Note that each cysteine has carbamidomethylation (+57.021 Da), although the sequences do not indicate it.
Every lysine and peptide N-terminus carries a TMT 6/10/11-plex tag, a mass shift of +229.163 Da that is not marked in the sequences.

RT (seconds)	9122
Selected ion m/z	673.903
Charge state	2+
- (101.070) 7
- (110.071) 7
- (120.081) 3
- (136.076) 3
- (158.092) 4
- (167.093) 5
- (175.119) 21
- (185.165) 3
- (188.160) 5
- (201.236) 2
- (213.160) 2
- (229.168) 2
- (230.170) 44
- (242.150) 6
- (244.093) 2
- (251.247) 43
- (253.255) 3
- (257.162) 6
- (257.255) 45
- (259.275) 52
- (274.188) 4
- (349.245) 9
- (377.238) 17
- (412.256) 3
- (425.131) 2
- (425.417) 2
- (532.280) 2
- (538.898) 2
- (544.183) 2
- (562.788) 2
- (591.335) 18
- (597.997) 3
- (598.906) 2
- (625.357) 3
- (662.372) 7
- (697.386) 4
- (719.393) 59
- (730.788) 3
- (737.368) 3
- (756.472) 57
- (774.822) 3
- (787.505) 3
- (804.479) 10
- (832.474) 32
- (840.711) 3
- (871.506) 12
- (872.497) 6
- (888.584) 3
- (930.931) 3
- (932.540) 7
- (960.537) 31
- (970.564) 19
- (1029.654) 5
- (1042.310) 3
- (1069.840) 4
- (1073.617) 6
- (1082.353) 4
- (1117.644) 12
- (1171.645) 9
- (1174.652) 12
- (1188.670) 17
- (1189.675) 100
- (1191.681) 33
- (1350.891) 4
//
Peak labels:
175.119	y1
274.188	y2
756.472	y7
871.506	y8
970.564	y9
377.238	b1
591.335	b3
662.372	b4
719.393	b5
832.474	b6
960.537	b7
1073.617	b8
158.092	y1-NH3
257.162	y2-NH3
349.245	a1
804.479	a6
932.540	a7
242.150	internal AGL
244.093	internal DAG
412.256	internal GLQL
101.070	immonium Q
120.081	immonium F
230.170	intact tag
Peptide call: FVDAGLQLVR (0.99)
Modified residues: only the fixed ones | Formula: C59[13C]4H104N15[15N]O16 | Intensity explained: 47%

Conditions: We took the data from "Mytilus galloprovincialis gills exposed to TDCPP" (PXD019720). Organism: Mytilus galloprovincialis. Sample conditions: run type: fraction series; material: gills; mixed conditions: control, solvent control (acetone) and TDCPP 10 µg/L at 7 and 28 days; extract: high pH reversed-phase peptide fraction; fraction: fraction 6. Protease: trypsin. The peptides were measured on LTQ Orbitrap Elite.